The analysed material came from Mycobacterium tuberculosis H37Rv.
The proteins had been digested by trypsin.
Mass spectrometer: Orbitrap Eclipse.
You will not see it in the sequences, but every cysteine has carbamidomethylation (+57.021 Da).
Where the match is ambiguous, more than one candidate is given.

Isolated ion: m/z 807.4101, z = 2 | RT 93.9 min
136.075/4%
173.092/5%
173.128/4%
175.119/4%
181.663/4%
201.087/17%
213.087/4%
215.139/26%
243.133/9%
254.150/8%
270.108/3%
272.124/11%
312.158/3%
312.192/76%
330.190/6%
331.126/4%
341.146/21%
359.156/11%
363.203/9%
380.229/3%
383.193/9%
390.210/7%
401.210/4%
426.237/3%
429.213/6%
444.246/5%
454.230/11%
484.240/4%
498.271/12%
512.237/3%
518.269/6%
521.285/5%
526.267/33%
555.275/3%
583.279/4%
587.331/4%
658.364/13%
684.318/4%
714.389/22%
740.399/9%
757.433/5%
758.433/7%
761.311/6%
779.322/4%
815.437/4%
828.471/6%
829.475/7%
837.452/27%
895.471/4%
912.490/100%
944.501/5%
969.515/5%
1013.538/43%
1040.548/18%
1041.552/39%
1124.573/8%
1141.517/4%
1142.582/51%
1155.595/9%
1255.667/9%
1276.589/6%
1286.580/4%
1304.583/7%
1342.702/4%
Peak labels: y1 (175.119), y3 (390.210), y4 (518.269), y6 (714.389), y7 (815.437), y8 (912.490), y9 (1013.538), y10 (1142.582), y11 (1255.667), y12 (1342.702), b2 (201.087), b3 (272.124), b4 (359.156), y8-NH3 (895.471), y9-H2O(2+) (498.271), y10-H2O (1124.573), b4-H2O (341.146), b5-H2O (454.230), b6-H2O (583.279), b7-H2O (684.318), a2 (173.092), TPVQ internal (426.237)
Proposed peptide: AEASIETPTPVQSQR
Confidence in the match: high, 99%
Other possibilities: none close
Calculated mass: 1612.8057 Da | Mass error: -0.0 ppm | Bonds covered: 11 of 14 | Protein: Sec-independent protein translocase protein TatA (tatA, P9WGA1) | Taxon: Mycobacterium tuberculosis | Precursor neutral mass: 1612.806 Da
Likely also present: IESENPDAVANVQAR (2+), giving b2 (243.133), y6 (658.364), y7 (757.433), y8 (828.471), y10 (1040.548)